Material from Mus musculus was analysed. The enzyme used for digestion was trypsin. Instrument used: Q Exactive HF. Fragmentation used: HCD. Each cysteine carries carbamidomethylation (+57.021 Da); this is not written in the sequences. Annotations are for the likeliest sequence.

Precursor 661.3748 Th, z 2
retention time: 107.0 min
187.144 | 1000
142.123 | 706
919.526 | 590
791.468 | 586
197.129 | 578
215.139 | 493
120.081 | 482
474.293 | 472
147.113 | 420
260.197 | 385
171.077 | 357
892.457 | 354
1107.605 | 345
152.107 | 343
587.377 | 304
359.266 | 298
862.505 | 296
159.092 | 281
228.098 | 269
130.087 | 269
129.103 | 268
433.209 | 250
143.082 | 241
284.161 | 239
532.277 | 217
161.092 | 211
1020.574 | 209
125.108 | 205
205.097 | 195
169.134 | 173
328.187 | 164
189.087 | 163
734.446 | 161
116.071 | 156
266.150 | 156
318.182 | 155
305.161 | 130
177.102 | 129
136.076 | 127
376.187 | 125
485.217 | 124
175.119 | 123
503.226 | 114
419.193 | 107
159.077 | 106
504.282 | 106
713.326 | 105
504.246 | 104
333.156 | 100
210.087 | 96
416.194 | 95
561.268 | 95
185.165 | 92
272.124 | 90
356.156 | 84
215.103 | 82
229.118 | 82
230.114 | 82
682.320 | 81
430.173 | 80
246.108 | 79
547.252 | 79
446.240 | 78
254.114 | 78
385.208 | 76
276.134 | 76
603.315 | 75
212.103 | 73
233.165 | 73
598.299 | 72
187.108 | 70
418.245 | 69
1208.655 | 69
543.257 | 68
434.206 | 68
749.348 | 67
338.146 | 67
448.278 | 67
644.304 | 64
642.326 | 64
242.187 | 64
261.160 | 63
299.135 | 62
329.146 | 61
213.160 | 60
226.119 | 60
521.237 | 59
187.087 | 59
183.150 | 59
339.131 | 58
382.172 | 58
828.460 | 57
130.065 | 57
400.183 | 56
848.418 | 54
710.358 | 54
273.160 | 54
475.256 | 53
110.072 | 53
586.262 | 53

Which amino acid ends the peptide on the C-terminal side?
That is lysine (K).

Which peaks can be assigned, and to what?
147.113 y1 +K, 260.197 y2 +I, 359.266 y3 +V, 474.293 y4 +D, 587.377 y5 +I, 734.446 y6 +F, 791.468 y7 +G, 862.505 y8 +A, 919.526 y9 +G, 1020.574 y10 +T, 1107.605 y11 +S, 1208.655 y12 +T, 215.139 b2 +LT, 129.103 y1-H2O, 130.087 y1-NH3, 242.187 y2-H2O, 197.129 b2-H2O, 284.161 b3-H2O, 385.208 b4-H2O, 187.144 a2, 159.077 internal TG, 161.092 internal TS-CO, 171.077 internal TS-H2O, 177.102 internal GF-CO, 185.165 internal VI-CO, 187.108 internal DV-CO, 189.087 internal TS, 205.097 internal GF, 212.103 internal TGA-H2O, 213.160 internal VI, 215.103 internal DV, 228.098 internal STG-H2O, 229.118 internal ID, 230.114 internal TGA, 233.165 internal FI-CO, 246.108 internal STG, 261.160 internal FI, 276.134 internal AGF, 318.182 internal GFI, 328.187 internal IDV, 333.156 internal GAGF, 376.187 internal FID, 433.209 internal GFID, 475.256 internal FIDV, 120.081 Imm-F

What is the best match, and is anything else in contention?
LTSTGAGFIDVIK, 0.99